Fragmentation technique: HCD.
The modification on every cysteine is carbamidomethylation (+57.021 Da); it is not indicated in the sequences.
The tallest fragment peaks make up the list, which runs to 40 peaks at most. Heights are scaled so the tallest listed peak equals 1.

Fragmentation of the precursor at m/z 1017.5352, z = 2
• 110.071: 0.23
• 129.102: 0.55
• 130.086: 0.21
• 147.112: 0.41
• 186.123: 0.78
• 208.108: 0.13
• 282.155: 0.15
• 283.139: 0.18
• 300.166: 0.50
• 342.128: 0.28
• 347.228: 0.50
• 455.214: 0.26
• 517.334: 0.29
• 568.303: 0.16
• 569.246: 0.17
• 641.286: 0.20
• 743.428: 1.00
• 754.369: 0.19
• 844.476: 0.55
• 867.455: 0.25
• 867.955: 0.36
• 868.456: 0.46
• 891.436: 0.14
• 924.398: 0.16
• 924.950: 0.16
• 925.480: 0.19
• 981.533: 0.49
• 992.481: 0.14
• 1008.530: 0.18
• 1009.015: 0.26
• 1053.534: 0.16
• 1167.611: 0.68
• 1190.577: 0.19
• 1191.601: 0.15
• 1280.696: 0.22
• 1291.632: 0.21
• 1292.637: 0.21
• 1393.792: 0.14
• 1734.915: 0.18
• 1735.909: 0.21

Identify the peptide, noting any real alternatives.
GKNPEDLIWHTPEGISIK (high, 99%)

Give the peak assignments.
147.112 [y1] | 347.228 [y3] | 517.334 [y5] | 743.428 [y7] | 844.476 [y8] | 981.533 [y9] | 1167.611 [y10] | 1280.696 [y11] | 1393.792 [y12] | 1734.915 [y15] | 867.955 [y15 2+] | 186.123 [b2] | 300.166 [b3] | 641.286 [b6] | 754.369 [b7] | 867.455 [b8] | 1053.534 [b9] | 1291.632 [b11] | 129.102 [y1-H2O] | 130.086 [y1-NH3] | 282.155 [b3-H2O] | 283.139 [b3-NH3] | 1008.530 [prec-H2O 2+] | 1009.015 [prec-NH3 2+] | 342.128 [PED internal] | 455.214 [PEDL internal] | 110.071 [H immonium] | 868.456 [y15 2+ 13C] | 1292.637 [b11 13C] | 1735.909 [y15 13C]

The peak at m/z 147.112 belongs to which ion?
The m/z 147.112 peak is y1, meaning the last residue (K), charge 1+.

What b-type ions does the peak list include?
b2, b3, b6, b7, b8, b9 and b11.

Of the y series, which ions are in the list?
y1, y3, y5, y7, y8, y9, y10, y11, y12 and y15.

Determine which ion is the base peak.
The peak at m/z 743.428 comes from y7, that is, the last 7 residues (PEGISIK), charge 1+.